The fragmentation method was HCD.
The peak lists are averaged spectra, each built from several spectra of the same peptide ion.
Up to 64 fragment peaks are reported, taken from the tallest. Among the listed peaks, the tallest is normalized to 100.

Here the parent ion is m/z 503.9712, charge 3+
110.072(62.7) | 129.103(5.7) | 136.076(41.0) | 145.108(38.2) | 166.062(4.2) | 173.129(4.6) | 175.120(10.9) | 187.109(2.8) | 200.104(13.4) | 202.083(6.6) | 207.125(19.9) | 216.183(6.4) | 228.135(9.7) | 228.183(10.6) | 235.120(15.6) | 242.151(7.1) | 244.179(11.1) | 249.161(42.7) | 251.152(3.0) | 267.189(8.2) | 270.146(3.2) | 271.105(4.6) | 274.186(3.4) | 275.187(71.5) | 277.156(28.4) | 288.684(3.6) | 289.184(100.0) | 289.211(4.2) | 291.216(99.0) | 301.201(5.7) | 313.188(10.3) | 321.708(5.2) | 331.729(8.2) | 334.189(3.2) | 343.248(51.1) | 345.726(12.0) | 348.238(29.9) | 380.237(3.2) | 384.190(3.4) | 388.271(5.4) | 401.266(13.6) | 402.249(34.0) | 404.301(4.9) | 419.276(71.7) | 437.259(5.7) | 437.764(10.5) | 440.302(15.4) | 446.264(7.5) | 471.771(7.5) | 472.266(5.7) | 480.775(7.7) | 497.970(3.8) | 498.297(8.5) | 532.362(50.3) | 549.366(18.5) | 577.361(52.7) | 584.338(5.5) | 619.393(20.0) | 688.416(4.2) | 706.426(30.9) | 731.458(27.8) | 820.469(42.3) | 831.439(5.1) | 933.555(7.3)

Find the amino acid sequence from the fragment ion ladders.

The precursor at m/z 503.9712, charge 3+, has a neutral mass of 1508.892 Da.

y ladder as read from the C-terminus, with water plus a proton (19.018) as the base:
y1 291.216: +272.198 = K(+144.10)
y2 419.276: +128.060 = Q
y3 532.362: +113.086 = L/I
y4 619.393: +87.031 = S
y5 706.426: +87.033 = S
y6 820.469: +114.043 = N
y7 933.555: +113.086 = L/I
Remaining mass between the last y ion and MH+: 576.34 = residues not identified by this step

b series | from N-terminus | start H+ (1.007):
b1 244.179: +243.172 = V with the terminal +144.10
b2 343.248: +99.069 = V
b3 440.302: +97.054 = P
b4 577.361: +137.059 = H

The matched peptide is (itraq4)-VVPHINSSLQK(itraq4), calculated mass 1508.892 Da. The steps do not tell L from I, so the letters chosen there are not shown by the ladders.

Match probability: 99%
Explained peaks: 110.072 is immonium H, 145.108 is intact tag, 202.083 is internal-NS, 207.125 is internal-PH-CO, 216.183 is a1, 228.135 is internal-IN, 235.120 is internal-PH, 242.151 is internal-LQ, 244.179 is b1, 251.152 is internal-HI, 289.184 is b4++, 291.216 is y1, 334.189 is internal-VPH, 343.248 is b2, 345.726 is b5++, 401.266 is y2-H2O, 402.249 is y2-NH3, 419.276 is y2, 437.259 is b7-H2O++, 440.302 is b3, 446.264 is b7++, 480.775 is b8-H2O++, 497.970 is p-H2O+++, 498.297 is p-NH3+++, 532.362 is y3, 549.366 is a4, 577.361 is b4, 584.338 is y9++, 619.393 is y4, 688.416 is y5-H2O, 706.426 is y5, 820.469 is y6, 933.555 is y7